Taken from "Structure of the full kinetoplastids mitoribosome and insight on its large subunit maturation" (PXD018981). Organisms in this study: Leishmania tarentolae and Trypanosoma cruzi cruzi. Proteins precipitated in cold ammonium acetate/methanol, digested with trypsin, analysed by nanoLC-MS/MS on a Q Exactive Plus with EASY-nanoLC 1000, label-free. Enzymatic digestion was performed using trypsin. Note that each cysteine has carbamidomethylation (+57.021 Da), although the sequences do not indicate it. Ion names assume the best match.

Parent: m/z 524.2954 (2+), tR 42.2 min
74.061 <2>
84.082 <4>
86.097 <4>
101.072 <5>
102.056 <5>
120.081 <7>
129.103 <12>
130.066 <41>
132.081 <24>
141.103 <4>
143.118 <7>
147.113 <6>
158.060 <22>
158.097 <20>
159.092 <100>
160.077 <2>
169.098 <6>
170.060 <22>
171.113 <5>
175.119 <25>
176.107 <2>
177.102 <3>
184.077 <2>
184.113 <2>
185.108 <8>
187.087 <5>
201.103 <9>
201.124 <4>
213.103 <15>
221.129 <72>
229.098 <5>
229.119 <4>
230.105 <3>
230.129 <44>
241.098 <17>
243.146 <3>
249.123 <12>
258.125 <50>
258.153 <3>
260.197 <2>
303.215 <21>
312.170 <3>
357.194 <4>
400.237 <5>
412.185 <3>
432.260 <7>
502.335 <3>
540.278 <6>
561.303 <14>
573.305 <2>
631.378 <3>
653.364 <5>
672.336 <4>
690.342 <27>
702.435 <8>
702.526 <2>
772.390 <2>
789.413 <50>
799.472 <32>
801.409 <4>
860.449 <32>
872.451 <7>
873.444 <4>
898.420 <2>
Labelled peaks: y1 +K at 147.113, y2 +I at 260.197, y4 +NK at 502.335, y5 +E at 631.378, y7 +PA at 799.472, y7^2+ at 400.237, b2 +TF at 249.123, y1-18 at 129.103, a1 at 74.061, a2 at 221.129, imm K-17 at 84.082, imm L/I at 86.097, imm E at 102.056, imm F at 120.081
Rank 1: TFPAENKIK, 99%
Molecular formula: C48H78N12O14
Theoretical neutral mass: 1046.5760 Da
Precursor error: +0.2 ppm
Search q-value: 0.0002
Source protein: Ribosomal protein l7/l12-like protein (LtaPh_3133300, A0A640KPU9)
Species: Leishmania tarentolae
Precursor neutral mass: 1046.576 Da
Further peaks fit a co-eluting peptide: WAVEEEKR [z=2] - y1 at 175.119, b2 at 258.125, y2 at 303.215, b3 at 357.194, y3 at 432.260, y4 at 561.303, y5 at 690.342, y6 at 789.413, y7 at 860.449